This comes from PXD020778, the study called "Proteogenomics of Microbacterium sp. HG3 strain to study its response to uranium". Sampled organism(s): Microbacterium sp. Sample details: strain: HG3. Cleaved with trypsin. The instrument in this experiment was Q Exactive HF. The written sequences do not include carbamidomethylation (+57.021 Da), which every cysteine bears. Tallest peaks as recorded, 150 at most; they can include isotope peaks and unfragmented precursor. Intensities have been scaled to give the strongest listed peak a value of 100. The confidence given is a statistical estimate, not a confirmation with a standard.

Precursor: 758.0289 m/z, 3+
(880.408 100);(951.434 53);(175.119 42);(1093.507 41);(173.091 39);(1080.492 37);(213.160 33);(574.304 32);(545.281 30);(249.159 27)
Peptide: TAFFDAVEQAVAAAGGTESASGSK
Probability: 60%
Other contenders: none of these (prob. 40%)
Ions assigned: [(880.408, "y10"), (951.434, "y11 +A"), (1093.507, "y13 +AA"), (173.091, "b2 +TA"), (1080.492, "b10")]